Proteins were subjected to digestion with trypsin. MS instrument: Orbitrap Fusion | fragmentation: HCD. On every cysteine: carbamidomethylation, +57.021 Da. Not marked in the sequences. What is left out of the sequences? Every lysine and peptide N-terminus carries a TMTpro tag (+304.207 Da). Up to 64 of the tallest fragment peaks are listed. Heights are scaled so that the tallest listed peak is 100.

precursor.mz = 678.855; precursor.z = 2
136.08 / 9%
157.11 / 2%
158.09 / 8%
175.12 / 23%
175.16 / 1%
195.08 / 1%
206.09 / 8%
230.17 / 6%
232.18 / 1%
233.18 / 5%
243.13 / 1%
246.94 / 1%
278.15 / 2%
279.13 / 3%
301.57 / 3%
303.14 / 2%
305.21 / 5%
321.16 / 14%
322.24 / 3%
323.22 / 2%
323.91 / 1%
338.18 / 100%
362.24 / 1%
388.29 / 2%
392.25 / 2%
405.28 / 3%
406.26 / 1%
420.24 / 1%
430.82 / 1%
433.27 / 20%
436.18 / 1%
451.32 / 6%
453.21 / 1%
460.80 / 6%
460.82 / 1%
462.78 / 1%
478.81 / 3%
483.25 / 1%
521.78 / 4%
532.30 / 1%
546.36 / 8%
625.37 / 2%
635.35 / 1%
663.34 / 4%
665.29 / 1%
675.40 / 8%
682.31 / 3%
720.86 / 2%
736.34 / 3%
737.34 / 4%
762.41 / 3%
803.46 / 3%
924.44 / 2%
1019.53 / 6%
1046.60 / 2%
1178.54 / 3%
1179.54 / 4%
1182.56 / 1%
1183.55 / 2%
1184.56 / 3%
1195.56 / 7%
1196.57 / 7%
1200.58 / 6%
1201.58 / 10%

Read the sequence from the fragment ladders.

Taking the precursor at m/z 678.855 with its charge of 2+, we get a neutral mass of 1355.695 Da.

y series, read from the C-terminus, beginning at water plus a proton (19.018):
y1 175.12: +156.10 = R
y2 338.18: +163.06 = Y
y3 453.21: +115.03 = D
y5 682.31: +229.10 = a gap that fits Q + T (order open)
y7 924.44: +242.13 = a gap that fits E + L/I (order open)
Step from the final y ion to the whole peptide (MH+): 432.26 = Q with the terminal +304.21

b series, N-terminal end first, starting from the mass of a proton (1.007):
b1 433.27: +432.26 = Q with the terminal +304.21
b2 546.36: +113.09 = L/I
b3 675.40: +129.04 = E
b4 803.46: +128.06 = Q
b6 1019.53: +216.07 = a gap that fits D + T, or E + S (order open)
Whole peptide (MH+, less water) minus the last b ion: 319.16 = a gap that fits R + Y (order open)

Between the cleavages of b 803.46 and y 453.21, by the precursor mass: 101.04 = T

The matched peptide is QLEQTDYR, calculated mass 1355.701 Da. Caveat: nothing in these steps tells L from I.

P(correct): 0.99
Peak assignments:
ion	m/z
y1	175.12
y2	338.18
y3	453.21
y5	682.31
y7	924.44
b1	433.27
b2	546.36
b3	675.40
b4	803.46
b6	1019.53
y1-H2O	157.11
y1-NH3	158.09
y2-NH3	321.16
y3-NH3	436.18
y5-NH3	665.29
a1	405.28
internal LE	243.13
Imm-Y	136.08
whole tag	305.21